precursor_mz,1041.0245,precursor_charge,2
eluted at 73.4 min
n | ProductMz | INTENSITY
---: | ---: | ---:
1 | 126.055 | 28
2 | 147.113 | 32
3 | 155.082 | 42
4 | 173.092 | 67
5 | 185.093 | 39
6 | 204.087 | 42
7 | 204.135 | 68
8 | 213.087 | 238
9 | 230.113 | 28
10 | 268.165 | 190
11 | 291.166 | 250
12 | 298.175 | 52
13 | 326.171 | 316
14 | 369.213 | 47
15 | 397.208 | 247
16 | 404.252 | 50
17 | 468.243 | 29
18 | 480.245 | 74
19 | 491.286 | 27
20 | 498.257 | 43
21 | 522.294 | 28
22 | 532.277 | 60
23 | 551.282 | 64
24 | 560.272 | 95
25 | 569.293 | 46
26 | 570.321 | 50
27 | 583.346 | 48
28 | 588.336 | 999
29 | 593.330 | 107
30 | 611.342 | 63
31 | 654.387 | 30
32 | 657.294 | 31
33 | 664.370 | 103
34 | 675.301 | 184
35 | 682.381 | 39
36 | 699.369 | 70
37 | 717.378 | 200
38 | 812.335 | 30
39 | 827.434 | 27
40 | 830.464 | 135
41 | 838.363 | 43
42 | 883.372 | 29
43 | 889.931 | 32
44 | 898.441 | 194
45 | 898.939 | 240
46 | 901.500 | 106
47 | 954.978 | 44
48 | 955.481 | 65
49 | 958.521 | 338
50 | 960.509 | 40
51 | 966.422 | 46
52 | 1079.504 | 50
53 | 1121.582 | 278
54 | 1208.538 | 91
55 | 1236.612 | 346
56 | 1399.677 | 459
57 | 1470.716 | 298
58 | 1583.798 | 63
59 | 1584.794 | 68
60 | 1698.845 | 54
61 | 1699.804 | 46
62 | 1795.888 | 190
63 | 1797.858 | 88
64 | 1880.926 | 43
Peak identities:
147.113 y1
155.082 b2-18
173.092 b2
185.093 internal PS
204.135 y2
213.087 internal PD
268.165 b3-18
291.166 y3
298.175 internal PSI
326.171 internal LPD
397.208 internal PDLA
404.252 y4
480.245 b5-18
491.286 y5
498.257 b5
560.272 internal PDLAY
570.321 y6-18
583.346 a6
588.336 y6
593.330 b6-18
611.342 b6
654.387 a7
664.370 b7-18
675.301 internal PDLAYD
682.381 b7
699.369 y7-18
717.378 y7
827.434 b8-18
830.464 y8
889.931 y17-17(2+)
898.441 y17(2+)
898.939 y17(2+) 13C
901.500 y9
954.978 y18(2+)
955.481 y18(2+) 13C
958.521 y10
1121.582 y11
1236.612 y12
1399.677 y13
1470.716 y14
1583.798 y15
1584.794 y15 13C
1795.888 y17
Peptide call: ATLPDLAYDYGALEPSISGK
Estimated probability: 99%
Calculated mass: 2080.0365 Da
Precursor mass error: -1.0 ppm
Explained intensity: 87%
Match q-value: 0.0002
Protein match: Superoxide dismutase (AO090003001062, Q2UJV1)
Organism: Aspergillus oryzae

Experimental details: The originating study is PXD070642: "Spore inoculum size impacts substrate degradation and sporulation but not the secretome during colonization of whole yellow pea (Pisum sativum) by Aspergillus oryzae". The study's record names Lathyrus oleraceus and Aspergillus oryzae RIB40. Sample details: material: aqueous extract of colonized pea; time: 7 days; medium: whole yellow pea (solid-state fermentation). Proteins were cut into peptides with trypsin. Instrument of acquisition: Orbitrap Exploris 480.